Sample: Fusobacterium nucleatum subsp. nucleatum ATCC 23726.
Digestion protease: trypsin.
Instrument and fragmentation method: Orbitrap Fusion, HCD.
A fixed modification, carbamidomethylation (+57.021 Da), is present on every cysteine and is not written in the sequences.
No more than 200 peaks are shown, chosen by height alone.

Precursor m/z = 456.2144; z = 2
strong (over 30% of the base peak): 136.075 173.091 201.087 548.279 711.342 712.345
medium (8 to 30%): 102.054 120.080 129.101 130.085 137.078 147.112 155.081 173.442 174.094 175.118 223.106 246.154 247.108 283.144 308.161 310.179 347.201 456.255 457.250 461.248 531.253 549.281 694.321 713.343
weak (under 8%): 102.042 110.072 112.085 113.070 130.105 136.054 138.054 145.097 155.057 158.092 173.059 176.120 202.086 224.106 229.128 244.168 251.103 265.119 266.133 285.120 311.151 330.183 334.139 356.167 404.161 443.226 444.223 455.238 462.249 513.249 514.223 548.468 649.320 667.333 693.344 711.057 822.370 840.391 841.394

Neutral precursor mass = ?
Computed: 910.414 Da. Method: (m/z − 1.00728) × 2.

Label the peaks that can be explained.
175.118 (y1); 246.154 (y2); 347.201 (y3); 461.248 (y4); 548.279 (y5); 711.342 (y6); 840.391 (y7); 201.087 (b2); 158.092 (y1-NH3); 229.128 (y2-NH3); 330.183 (y3-NH3); 444.223 (y4-NH3); 531.253 (y5-NH3); 266.133 (y5-NH3++); 693.344 (y6-H2O); 694.321 (y6-NH3); 822.370 (y7-H2O); 173.091 (a2); 223.106 (internal-YS-CO); 251.103 (internal-YS); 102.054 (immonium E); 112.085 (immonium R-NH3); 136.075 (immonium Y); 137.078 (immonium Y isotope); 174.094 (a2 isotope); 176.120 (y1 isotope); 462.249 (y4 isotope); 549.281 (y5 isotope); 712.345 (y6 isotope); 713.343 (y6 2nd isotope); 841.394 (y7 isotope)

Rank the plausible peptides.
AEYSNTAR, probability 99%